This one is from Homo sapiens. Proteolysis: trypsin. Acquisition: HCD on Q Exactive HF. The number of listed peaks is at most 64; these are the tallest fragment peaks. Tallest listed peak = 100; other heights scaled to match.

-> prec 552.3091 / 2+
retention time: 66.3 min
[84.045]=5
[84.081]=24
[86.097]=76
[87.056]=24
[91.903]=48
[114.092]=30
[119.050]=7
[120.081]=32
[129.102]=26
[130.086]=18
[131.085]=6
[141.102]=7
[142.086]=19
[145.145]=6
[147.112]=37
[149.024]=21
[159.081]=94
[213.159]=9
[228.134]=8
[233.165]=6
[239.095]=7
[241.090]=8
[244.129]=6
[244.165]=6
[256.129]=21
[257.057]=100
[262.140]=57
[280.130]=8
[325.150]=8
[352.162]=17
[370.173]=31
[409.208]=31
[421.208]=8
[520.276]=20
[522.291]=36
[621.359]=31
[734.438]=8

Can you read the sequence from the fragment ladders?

Precursor m/z = 552.3091, charge = 2+, neutral mass = 1102.604 Da.

For the y series, read from the C-terminus and start from water plus a proton (19.018):
y1 147.112: +128.094 = K
y2 262.140: +115.028 = D
y3 409.208: +147.068 = F
y4 522.291: +113.083 = L/I
y5 621.359: +99.068 = V
y6 734.438: +113.079 = L/I
Difference between MH+ and the last y ion: 369.17 = a gap, left open

b series, read from the N-terminus, beginning at a proton (1.007):
b1 142.086: +141.079 = L/I with the terminal +27.99
b2 256.129: +114.043 = N
b3 370.173: +114.044 = N

The match is [+27.9949]-LNNLVLFDK (calculated mass 1102.602 Da). Caveat: nothing in these steps tells L from I.

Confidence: probable
Identified fragments: 86.097 (imm L/I) | 262.140 (y2) | 147.112 (y1) | 522.291 (y4) | 120.081 (imm F) | 409.208 (y3) | 370.173 (b3) | 621.359 (y5) | 114.092 (a1) | 129.102 (y1-H2O) | 87.056 (imm N) | 84.081 (imm K-NH3) | 256.129 (b2) | 142.086 (b1) | 130.086 (y1-NH3) | 352.162 (b3-H2O) | 213.159 (LV internal) | 734.438 (y6) | 228.134 (a2) | 244.129 (y2-H2O)